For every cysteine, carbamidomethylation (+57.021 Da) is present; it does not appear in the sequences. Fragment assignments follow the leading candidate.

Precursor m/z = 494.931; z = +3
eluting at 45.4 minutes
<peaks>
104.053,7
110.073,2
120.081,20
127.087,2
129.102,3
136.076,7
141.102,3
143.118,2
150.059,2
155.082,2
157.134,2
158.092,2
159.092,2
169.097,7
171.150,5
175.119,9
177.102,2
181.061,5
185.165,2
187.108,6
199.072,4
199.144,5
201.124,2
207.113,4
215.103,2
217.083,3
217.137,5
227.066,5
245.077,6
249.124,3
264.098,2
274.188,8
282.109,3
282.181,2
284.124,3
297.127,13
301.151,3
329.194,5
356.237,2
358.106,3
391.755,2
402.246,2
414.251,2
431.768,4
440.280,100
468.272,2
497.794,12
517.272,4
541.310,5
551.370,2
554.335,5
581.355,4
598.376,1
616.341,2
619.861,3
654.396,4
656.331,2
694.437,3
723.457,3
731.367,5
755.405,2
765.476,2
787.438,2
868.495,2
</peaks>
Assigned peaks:
| m/z | ion |
|---|---|
| 175.119 | y1 +R |
| 329.194 | y3 +PG |
| 598.376 | y5 +LR |
| 356.237 | y6^2 +I |
| 391.755 | y7^2 +A |
| 440.280 | y8^2 +P |
| 497.794 | y9^2 +D |
| 554.335 | y10^2 +I |
| 619.861 | y11^2 +M |
| 245.077 | b2 +ED |
| 158.092 | y1-NH3 |
| 468.272 | y4-NH3 |
| 581.355 | y5-NH3 |
| 694.437 | y6-NH3 |
| 765.476 | y7-NH3 |
| 431.768 | y8-NH3^2 |
| 227.066 | b2-H2O |
| 358.106 | b3-H2O |
| 217.083 | a2 |
| 127.087 | internal-PG-CO |
| 141.102 | internal-PA-CO |
| 155.082 | internal-PG |
| 169.097 | internal-PA |
| 282.181 | internal-PAI |
| 284.124 | internal-DPA |
| 551.370 | internal-PAILR |
| 104.053 | immonium M |
Rank 1: EDMIDPAILRPGR
Conf.: firm
Chemical formula: C63H107N19O20S | Backbone bonds with an ion: 9 of 12 | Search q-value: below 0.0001 | Source protein: AAA ATPase forming ring-shaped complexes (arc, A0ABY6I318) | Location: 396-408 | Precursor neutral mass: 1481.771 Da | Order not shown by the fragments: E1-D2, L9-R10, P11-G12

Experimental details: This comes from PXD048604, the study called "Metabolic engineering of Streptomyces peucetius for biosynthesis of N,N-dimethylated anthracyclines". The sample originates from Streptomyces peucetius subsp. caesius. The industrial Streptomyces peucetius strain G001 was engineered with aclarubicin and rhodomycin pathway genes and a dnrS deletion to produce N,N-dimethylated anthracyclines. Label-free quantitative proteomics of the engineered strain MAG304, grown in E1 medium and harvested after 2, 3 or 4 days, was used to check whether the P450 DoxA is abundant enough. The sample was digested using trypsin. MS/MS on Q Exactive HF, fragmentation by HCD.